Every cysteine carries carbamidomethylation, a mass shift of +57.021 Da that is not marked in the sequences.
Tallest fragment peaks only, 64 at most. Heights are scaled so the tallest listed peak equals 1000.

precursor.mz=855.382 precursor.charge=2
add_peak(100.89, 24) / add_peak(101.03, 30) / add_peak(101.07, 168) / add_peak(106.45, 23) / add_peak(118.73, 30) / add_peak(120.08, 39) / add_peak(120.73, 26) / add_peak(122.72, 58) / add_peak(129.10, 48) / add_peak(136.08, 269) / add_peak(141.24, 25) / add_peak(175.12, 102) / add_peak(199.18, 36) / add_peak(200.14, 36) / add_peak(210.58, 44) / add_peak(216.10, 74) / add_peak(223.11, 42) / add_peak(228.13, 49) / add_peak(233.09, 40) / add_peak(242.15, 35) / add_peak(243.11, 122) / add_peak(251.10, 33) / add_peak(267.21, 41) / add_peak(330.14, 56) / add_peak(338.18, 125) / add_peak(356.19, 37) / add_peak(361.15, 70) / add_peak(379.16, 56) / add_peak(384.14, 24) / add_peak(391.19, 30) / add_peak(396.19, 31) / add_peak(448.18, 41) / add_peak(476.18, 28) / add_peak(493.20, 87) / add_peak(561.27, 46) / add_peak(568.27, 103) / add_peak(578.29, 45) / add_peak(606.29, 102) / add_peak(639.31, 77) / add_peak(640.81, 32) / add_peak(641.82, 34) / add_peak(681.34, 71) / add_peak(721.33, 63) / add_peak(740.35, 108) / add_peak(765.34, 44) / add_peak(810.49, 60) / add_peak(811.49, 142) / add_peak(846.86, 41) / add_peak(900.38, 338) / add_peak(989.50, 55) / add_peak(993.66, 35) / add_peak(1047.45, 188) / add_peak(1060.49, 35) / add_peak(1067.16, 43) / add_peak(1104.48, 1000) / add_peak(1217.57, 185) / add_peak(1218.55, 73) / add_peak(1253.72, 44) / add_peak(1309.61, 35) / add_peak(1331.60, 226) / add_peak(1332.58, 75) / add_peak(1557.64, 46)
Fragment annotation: 101.07 immonium Q, 120.08 immonium F, 136.08 immonium Y, 175.12 y1, 200.14 int. NL-CO, 216.10 int. SQ, 223.11 a2, 228.13 int. NL, 233.09 b2-H2O, 243.11 int. QN, 251.10 b2, 330.14 int. SQN, 338.18 y2, 356.19 int. QNL, 361.15 b3-H2O, 379.16 b3, 476.18 b4-NH3, 493.20 b4, 568.27 y4, 606.29 b5, 639.31 y5, 721.33 y12-H2O++, 740.35 y6, 765.34 y13-NH3++, 846.86 precursor-NH3++, 900.38 y7, 1047.45 y8, 1104.48 y9, 1217.57 y10, 1331.60 y11
Hits:
#1 YSQNLGFCTATEYR - 99%
PTMs: only the fixed ones
Molecular formula: C74H108N20O25S
Calculated mass: 1708.7515 Da
Observed mass: 1708.749 Da
Residues whose order the peaks leave open: Y1-S2, T11-E12

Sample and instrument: Sampled organism(s): Marchantia polymorpha. The sample: run type: fraction series; material: thallus with rhizoids; pooled conditions: Tak-1, Tak-2, Mpfer-1, Mpmri-1; extract: strong cation exchange fractionation; fraction: SCX fraction 7. Digestion: trypsin. Instrument: Q Exactive Plus; fragmentation: HCD.